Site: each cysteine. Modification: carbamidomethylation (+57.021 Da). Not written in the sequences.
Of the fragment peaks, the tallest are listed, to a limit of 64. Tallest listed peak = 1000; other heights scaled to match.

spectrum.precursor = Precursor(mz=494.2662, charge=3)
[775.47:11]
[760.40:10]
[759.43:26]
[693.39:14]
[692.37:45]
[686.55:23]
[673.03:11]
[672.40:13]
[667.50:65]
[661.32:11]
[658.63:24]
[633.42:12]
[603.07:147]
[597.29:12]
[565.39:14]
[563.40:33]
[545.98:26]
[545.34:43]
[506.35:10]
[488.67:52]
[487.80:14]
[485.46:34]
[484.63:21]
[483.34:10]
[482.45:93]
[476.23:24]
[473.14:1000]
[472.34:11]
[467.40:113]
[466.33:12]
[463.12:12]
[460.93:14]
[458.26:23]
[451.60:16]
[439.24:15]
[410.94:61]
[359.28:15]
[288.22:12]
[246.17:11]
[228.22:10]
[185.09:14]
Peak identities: 563.40 y5; 692.37 y6; 410.94 y7(2+); 467.40 y8(2+); 603.07 y11(2+); 667.50 y12(2+); 458.26 y8-H2O(2+); 693.39 y6+i
Candidate: M[Oxidation]EDGVLKEGFLVK (prob. 99%)
PTMs: oxidation on M1 | Elemental formula: C66H109N15O21S | Mass error: +8.4 ppm | Backbone bonds with an ion: 6 of 12

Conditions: Sample details: run type: standard; material: synthetic tryptic peptide pool. These are CID spectra acquired on Orbitrap Fusion ETD. Low-resolution MS/MS; allow 0.5 m/z on fragment masses. The sample consists of synthetic peptides.